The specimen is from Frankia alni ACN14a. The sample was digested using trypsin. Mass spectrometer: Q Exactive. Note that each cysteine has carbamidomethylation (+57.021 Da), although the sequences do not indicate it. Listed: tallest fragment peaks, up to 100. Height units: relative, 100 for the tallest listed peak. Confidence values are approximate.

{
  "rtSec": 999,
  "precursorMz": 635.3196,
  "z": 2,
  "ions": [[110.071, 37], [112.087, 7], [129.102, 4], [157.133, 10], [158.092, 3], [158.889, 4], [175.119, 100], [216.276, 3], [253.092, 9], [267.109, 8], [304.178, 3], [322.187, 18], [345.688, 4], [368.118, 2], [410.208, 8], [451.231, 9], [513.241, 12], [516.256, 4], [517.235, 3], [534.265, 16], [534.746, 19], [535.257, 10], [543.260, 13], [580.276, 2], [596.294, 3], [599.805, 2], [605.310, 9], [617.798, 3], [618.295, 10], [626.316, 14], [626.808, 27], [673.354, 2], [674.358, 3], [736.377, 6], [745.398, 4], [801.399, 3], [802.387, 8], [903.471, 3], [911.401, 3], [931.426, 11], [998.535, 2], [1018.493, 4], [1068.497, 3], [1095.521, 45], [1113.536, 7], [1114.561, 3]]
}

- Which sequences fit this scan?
  ALHEERPFDR
Chance of being right: 99%

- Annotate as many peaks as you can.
  175.119 y_1, 1095.521 b_9, 110.071 imm H, 626.808 precursor-17(2+), 534.746 y_8-17(2+), 322.187 b_3, 534.265 y_4, 626.316 precursor-18(2+), 543.260 y_8(2+), 931.426 y_7-17, 157.133 a_2, 451.231 b_4, 410.208 y_6(2+), 267.109 internal HE, 802.387 y_6-17, 112.087 imm R-17, 736.377 b_6, 516.256 y_4-18, 345.688 y_5(2+), 1068.497 y_8-17, 304.178 b_3-18, 801.399 y_6-18, 517.235 y_4-17, 158.092 y_1-17, 599.805 y_9(2+), 580.276 b_5

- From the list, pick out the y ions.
  y1, y4, y5, y6, y8 and y9.

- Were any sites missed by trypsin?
  Missed sites: 0.